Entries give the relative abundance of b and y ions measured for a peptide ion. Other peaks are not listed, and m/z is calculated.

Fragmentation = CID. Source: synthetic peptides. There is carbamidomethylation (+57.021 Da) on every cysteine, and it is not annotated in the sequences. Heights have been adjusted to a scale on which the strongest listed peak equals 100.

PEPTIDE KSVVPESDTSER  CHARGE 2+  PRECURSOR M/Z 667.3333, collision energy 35
216.134,1 <b2>
304.162,1 <y2>
315.203,3 <b3>
364.203,1 <b7^2>
391.194,1 <y3>
412.175,1 <y7^2>
414.271,16 <b4>
460.701,3 <y8^2>
472.240,1 <b9^2>
492.241,11 <y4>
510.236,1 <y9^2>
511.324,1 <b5>
559.770,1 <y10^2>
580.278,1 <b11^2>
603.286,1 <y11^2>
607.268,1 <y5>
640.366,2 <b6>
694.300,4 <y6>
727.398,1 <b7>
823.343,2 <y7>
842.425,8 <b8>
920.396,100 <y8>
943.473,1 <b9>
1019.464,10 <y9>
1030.505,1 <b10>
1118.532,7 <y10>
1159.548,2 <b11>
1205.564,14 <y11>

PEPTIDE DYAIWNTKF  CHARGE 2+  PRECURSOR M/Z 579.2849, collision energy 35
166.086,14 <y1>
279.098,29 <b2>
294.181,10 <y2>
348.179,1 <y5^2>
350.135,50 <b3>
395.229,6 <y3>
404.721,2 <y6^2>
440.240,3 <y7^2>
463.219,47 <b4>
496.745,100 <b8^2>
509.272,20 <y4>
521.771,14 <y8^2>
649.298,21 <b5>
695.351,72 <y5>
763.341,7 <b6>
808.435,29 <y6>
864.389,20 <b7>
879.472,40 <y7>
992.484,83 <b8>

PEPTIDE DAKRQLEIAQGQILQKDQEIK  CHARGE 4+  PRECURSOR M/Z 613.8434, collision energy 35
187.071,3 <b2>
195.123,1 <y3^2>
200.447,2 <b5^3>
236.137,1 <b4^2>
238.142,1 <b6^3>
254.145,1 <y6^3>
259.153,1 <y4^2>
260.197,26 <y2>
281.156,1 <b7^3>
296.831,3 <y7^3>
300.167,2 <b5^2>
315.166,1 <b3>
334.526,1 <y8^3>
342.529,5 <b9^3>
372.220,4 <y9^3>
380.714,4 <y6^2>
385.216,4 <b10^3>
389.239,3 <y3>
404.223,3 <b11^3>
414.907,1 <y10^3>
421.230,16 <b7^2>
433.914,3 <y11^3>
444.743,2 <y7^2>
446.909,4 <b12^3>
471.267,1 <b4>
476.600,4 <y12^3>
477.772,25 <b8^2>
484.604,7 <b13^3>
500.279,15 <y13^3>
501.285,20 <y8^2>
513.291,19 <b9^2>
517.298,21 <y4>
522.298,6 <b14^3>
537.974,5 <y14^3>
557.827,7 <y9^2>
577.320,27 <b10^2>
580.988,11 <y15^3>
599.326,9 <b5>
605.831,19 <b11^2>
607.683,3 <b16^3>
618.683,1 <y16^3>
632.325,18 <y5>
646.025,43 <b17^3>
650.367,47 <y11^2>
661.369,14 <y17^3>
669.860,29 <b12^2>
688.711,9 <b18^3>
712.410,16 <b6>
713.402,18 <y18^3>
714.396,54 <y12^2>
726.402,74 <b13^2>
731.726,43 <b19^3>
749.915,100 <y13^2>
756.101,27 <y19^3>
760.420,25 <y6>
769.420,12 <b20^3>
779.780,3 <y20^3>
782.944,23 <b14^2>
806.457,58 <y14^2>
841.453,11 <b7>
846.973,29 <b15^2>
870.978,11 <y15^2>
888.479,21 <y7>
927.520,2 <y16^2>
954.537,8 <b8>
968.534,7 <b17^2>
991.549,1 <y17^2>
1001.563,12 <y8>
1025.574,6 <b9>
1032.563,4 <b18^2>
1069.600,1 <y18^2>
1097.085,7 <b19^2>
1114.647,3 <y9>
1153.627,3 <b20^2>
1153.632,3 <b10>
1210.654,1 <b11>
1242.705,1 <y10>
1299.727,1 <y11>
1338.712,1 <b12>
1451.797,1 <b13>
1564.881,1 <b14>

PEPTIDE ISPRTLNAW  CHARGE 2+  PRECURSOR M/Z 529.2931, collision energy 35
201.123,13 <b2>
205.097,17 <y1>
276.134,10 <y2>
278.166,1 <b5^2>
298.176,1 <b3>
334.708,1 <b6^2>
390.177,4 <y3>
391.730,1 <b7^2>
429.235,100 <y7^2>
454.277,4 <b4>
472.751,7 <y8^2>
503.261,1 <y4>
555.325,2 <b5>
604.309,3 <y5>
668.409,12 <b6>
760.410,1 <y6>
782.452,14 <b7>
853.489,35 <b8>
857.463,49 <y7>
944.495,4 <y8>

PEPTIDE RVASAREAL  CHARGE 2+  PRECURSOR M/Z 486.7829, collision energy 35
203.139,7 <y2>
256.177,4 <b2>
280.164,1 <y5^2>
321.196,63 <b6^2>
327.214,12 <b3>
332.182,2 <y3>
359.198,2 <y7^2>
385.717,60 <b7^2>
408.732,4 <y8^2>
414.246,11 <b4>
421.236,100 <b8^2>
559.320,6 <y5>
641.384,2 <b6>
646.352,11 <y6>
717.389,55 <y7>
770.427,1 <b7>
816.457,58 <y8>
841.464,1 <b8>

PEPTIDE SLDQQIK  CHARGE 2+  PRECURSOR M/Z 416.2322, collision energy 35
147.113,4 <y1>
201.123,25 <b2>
260.197,3 <y2>
316.150,5 <b3>
316.174,5 <y5^2>
372.716,2 <y6^2>
388.255,13 <y3>
444.209,1 <b4>
516.314,7 <y4>
572.267,1 <b5>
631.341,100 <y5>
685.352,9 <b6>
744.425,1 <y6>

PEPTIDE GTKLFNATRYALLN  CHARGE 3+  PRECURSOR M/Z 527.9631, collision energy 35
246.145,2 <y2>
331.187,1 <b6^2>
359.229,3 <y3>
366.706,3 <b7^2>
400.255,1 <b4>
417.229,4 <b8^2>
495.280,3 <b9^2>
518.283,3 <y9^2>
547.324,1 <b5>
593.329,1 <y5>
612.330,21 <b11^2>
661.367,1 <b6>
668.872,60 <b12^2>
725.414,100 <b13^2>
732.404,2 <b7>
833.452,2 <b8>
850.478,1 <y7>

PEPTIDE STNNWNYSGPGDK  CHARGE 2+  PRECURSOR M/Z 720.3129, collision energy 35
262.140,3 <y2>
303.130,3 <b3>
319.161,3 <y3>
362.169,1 <y7^2>
416.214,25 <y4>
417.173,16 <b4>
419.190,1 <y8^2>
473.235,47 <y5>
512.230,2 <y9^2>
560.267,69 <y6>
569.252,8 <y10^2>
603.252,31 <b5>
626.273,61 <y11^2>
676.797,13 <y12^2>
717.295,1 <b6>
723.331,5 <y7>
837.374,100 <y8>
880.358,12 <b7>
967.390,11 <b8>
1023.453,48 <y9>
1024.412,22 <b9>
1121.465,2 <b10>
1137.496,23 <y10>
1178.486,1 <b11>
1251.539,10 <y11>
1293.513,7 <b12>
1352.587,1 <y12>